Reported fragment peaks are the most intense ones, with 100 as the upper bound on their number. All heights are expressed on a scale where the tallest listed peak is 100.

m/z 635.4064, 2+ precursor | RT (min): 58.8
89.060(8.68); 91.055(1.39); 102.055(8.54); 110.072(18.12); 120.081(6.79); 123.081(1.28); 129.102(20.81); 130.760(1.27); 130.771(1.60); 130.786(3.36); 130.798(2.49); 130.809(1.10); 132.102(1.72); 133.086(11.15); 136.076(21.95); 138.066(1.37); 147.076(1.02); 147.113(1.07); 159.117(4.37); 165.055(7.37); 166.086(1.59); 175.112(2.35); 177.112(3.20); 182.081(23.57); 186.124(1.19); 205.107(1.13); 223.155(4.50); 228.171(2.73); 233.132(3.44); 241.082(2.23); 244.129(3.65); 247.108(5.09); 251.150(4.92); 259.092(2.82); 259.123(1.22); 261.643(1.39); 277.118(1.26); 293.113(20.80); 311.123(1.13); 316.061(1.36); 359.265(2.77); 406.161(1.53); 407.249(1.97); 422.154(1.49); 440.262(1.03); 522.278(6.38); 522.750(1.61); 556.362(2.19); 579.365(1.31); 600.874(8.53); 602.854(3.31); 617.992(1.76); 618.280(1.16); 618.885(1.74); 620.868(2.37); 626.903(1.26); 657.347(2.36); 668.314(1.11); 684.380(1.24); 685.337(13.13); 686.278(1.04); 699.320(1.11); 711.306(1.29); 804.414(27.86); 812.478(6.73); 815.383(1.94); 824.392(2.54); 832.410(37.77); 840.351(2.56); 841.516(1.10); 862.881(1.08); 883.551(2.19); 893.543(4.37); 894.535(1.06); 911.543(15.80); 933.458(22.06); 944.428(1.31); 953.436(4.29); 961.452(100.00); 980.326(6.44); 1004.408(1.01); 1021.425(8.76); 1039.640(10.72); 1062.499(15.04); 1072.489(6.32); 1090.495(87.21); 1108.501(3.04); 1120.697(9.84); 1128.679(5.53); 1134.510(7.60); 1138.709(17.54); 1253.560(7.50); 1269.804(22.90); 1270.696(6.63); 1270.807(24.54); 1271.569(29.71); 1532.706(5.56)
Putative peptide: VPRSPFKVKVL, 90%
Molecular formula: C61H104N16O13; Monoisotopic mass: 1268.7969 Da; Precursor mass error: +1.1 ppm; Matched intensity: 16%; Backbone bonds with an ion: 6 of 10; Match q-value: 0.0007; Protein match: Filamin-A (FLNA, P21333); Protein's organism: Homo sapiens; Measured neutral mass: 1268.798 Da; Order not shown by the fragments: V1-S4, P5-F6
Matched peaks:
* 132.10 = y1
* 359.27 = y3
* 440.26 = b4
* 684.38 = b6
* 812.48 = b7
* 911.54 = b8
* 1039.64 = b9
* 1138.71 = b10
* 893.54 = b8-H2O
* 1120.70 = b10-H2O
* 883.55 = a8
* 1269.80 = precursor
* 120.08 = imm F
* 1270.81 = precursor M+1
Apparently also in the isolation window: HLRDYFEEY, charge 2, m/z 636.29; its peaks: y1 182.08, b2 251.15, y2 311.12, b3 407.25, b4 522.28, b5 685.34, b6 832.41, b7 961.45, y7 1021.43, b8 1090.50, y8 1134.51

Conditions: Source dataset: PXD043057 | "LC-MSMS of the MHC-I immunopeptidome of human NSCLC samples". Material from Homo sapiens was analysed. Recorded for this sample: material: lung tumor tissue; clinical group: non-small cell lung carcinoma; extract: MHC class I immunoprecipitation (W6/32), eluted peptides. A protease was not used on the sample before the peptides were measured. Instrument = orbitrap.